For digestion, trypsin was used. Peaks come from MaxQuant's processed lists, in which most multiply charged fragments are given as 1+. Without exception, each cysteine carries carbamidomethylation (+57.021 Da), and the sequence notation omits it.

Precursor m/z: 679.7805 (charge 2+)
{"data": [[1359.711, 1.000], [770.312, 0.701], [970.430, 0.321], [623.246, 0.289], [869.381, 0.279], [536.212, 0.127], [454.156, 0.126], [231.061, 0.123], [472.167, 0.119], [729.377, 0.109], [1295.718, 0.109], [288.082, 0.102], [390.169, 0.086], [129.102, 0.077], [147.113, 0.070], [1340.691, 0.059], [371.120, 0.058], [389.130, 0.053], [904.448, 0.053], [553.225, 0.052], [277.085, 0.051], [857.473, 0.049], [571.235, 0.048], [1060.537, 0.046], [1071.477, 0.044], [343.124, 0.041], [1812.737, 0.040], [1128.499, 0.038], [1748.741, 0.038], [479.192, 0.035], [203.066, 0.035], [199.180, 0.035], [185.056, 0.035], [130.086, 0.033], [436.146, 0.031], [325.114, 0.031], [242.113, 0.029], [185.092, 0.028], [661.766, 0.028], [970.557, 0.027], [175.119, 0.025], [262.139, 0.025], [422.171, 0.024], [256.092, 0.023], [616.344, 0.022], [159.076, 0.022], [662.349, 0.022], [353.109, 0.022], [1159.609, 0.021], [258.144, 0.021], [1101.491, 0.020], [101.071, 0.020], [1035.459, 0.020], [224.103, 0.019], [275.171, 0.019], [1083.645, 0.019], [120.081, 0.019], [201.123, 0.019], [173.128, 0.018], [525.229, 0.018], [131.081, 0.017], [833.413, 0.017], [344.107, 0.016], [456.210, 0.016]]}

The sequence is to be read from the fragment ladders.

Precursor at m/z 679.7805 and 2+, hence neutral mass 1357.546 Da.

Reading from the C-terminal end, the y series starts at water plus a proton (19.018):
y1 147.113: +128.095 = K
y2 262.139: +115.026 = D
y3 422.171: +160.032 = C(+57.02)
y4 479.192: +57.021 = G
y5 536.212: +57.020 = G
y6 623.246: +87.034 = S
y7 770.312: +147.066 = F
y8 869.381: +99.069 = V
y9 970.430: +101.049 = T
y10 1071.477: +101.047 = T
y11 1128.499: +57.022 = G
MH+ - last y ion: 230.05 = a mass that would fit D + D

The b-ion series, read from the N-terminus, with a start of 1.007 (one proton):
b2 231.061: +230.054 = a mass that would fit D + D
b3 288.082: +57.021 = G
b4 389.130: +101.048 = T

These steps get as far as (230.054 Da)GTTVFSGGCDK, leaving the gaps open.

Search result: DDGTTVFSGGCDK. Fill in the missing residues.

230.054 Da is DD, whose residues add up to 230.054.
The whole peptide comes to 1357.546 Da, against 1357.546 measured.

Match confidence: 99%
Peak annotations:
imm. F: 120.081
y1-18: 129.102
y1-17: 130.086
internal GT-28: 131.081
y1: 147.113
internal GT: 159.076
internal TV-28: 173.128
internal TV: 201.123
a2: 203.066
b2: 231.061
y2: 262.139
b3: 288.082
b4-18: 371.120
b4: 389.130
y3: 422.171
b5-18: 472.167
y4: 479.192
y5: 536.212
b6-18: 571.235
y6: 623.246
y7: 770.312
y8: 869.381
y9: 970.430
y10: 1071.477
y11: 1128.499